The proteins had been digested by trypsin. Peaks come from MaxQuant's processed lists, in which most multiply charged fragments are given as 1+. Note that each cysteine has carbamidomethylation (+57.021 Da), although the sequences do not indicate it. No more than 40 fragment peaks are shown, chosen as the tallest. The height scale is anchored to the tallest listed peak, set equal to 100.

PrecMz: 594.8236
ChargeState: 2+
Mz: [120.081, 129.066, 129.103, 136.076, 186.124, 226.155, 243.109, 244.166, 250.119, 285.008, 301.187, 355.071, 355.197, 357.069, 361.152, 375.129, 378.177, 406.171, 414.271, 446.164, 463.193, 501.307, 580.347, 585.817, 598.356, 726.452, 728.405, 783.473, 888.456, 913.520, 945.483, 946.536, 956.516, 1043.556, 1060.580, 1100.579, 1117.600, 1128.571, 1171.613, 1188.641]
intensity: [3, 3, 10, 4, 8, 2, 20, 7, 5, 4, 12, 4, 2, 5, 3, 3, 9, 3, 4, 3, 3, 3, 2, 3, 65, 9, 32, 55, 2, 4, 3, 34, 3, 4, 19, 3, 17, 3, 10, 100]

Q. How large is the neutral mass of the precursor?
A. Taking the proton mass 1.00728 off the m/z and then multiplying by 2 gives 1187.633 Da.

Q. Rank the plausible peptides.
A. AGNYGKPSIGPK
Assignment confidence: confident
Runners-up: none

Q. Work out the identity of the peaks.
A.
y2	244.17
y3	301.19
y4	414.27
y5	501.31
y6	598.36
y7	726.45
y8	783.47
y9	946.54
y10	1060.58
y11	1117.60
b2	129.07
b3	243.11
b4	406.17
b5	463.19
b9	888.46
b10	945.48
y1-H2O	129.10
y2-H2O	226.16
y6-H2O	580.35
y10-NH3	1043.56
y11-NH3	1100.58
b5-NH3	446.16
a4	378.18
p-H2O²⁺	585.82
p	1188.64
internal GK	186.12
internal PSIG	355.20
imm(Y)	136.08

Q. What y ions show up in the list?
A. y2, y3, y4, y5, y6, y7, y8, y9, y10 and y11.

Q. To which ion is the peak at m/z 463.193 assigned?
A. The peak at m/z 463.193 is assigned to b5, which represents the first 5 residues (AGNYG), charge 1+.

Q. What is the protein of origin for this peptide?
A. Transgelin (LOC118264164, A0A2H1VJF7, Spodoptera frugiperda), residues 133 to 144; the same sequence is also encoded elsewhere (other genes: 1).

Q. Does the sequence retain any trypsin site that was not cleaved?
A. No site was missed.